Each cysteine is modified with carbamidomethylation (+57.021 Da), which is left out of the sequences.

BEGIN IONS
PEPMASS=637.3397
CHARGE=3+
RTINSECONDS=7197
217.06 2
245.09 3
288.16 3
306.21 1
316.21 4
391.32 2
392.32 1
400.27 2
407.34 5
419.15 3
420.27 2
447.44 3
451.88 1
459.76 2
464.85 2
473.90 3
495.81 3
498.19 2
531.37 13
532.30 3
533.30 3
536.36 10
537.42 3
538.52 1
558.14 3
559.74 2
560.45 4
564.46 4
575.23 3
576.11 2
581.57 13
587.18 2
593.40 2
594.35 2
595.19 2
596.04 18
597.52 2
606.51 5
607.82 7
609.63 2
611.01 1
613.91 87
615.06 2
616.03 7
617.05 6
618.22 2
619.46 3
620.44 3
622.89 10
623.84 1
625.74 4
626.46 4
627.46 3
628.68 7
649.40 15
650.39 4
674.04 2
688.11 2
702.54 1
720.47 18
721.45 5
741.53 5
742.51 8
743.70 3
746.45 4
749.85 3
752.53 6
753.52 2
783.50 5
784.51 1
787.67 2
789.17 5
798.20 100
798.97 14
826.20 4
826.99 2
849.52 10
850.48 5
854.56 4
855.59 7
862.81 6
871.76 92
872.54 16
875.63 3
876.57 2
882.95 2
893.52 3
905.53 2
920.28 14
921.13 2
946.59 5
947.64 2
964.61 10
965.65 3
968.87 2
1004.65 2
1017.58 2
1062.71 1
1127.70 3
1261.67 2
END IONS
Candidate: APFPRITYDEAIEFLK (99%)
Monoisotopic mass: 1908.9985 Da
Precursor error: -0.7 ppm
Share of listed intensity explained: 66%
Bond coverage: 10 of 15
Source protein: Asparagine--tRNA ligase (asnS, P39772)
Protein's organism: Bacillus subtilis
Ion assignments: {"407.34": "y3", "536.36": "y4", "649.40": "y5", "720.47": "y6", "849.52": "y7", "964.61": "y8", "1127.70": "y9", "564.46": "y9²⁺", "798.20": "y13²⁺", "871.76": "y14²⁺", "581.57": "y14³⁺", "920.28": "y15²⁺", "613.91": "y15³⁺", "316.21": "b3", "783.50": "b7", "946.59": "b8", "531.37": "b9²⁺", "596.04": "b10²⁺", "1261.67": "b11", "752.53": "b13²⁺", "288.16": "a3", "537.42": "y4 iso1", "650.39": "y5 iso1", "721.45": "y6 iso1", "784.51": "b7 iso1", "850.48": "y7 iso1", "947.64": "b8 iso1", "965.65": "y8 iso1"}

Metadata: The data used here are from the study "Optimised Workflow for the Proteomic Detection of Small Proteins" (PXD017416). The sample was prepared from Bacillus subtilis subsp. subtilis str. 168. Sample details: strain: 168 trp+; material: cells; extract: Lys-C digest; method: LTQ Orbitrap Elite, CID. MS2 fragmentation method: CID. Fragments were measured at unit resolution, so match them within 0.5 m/z.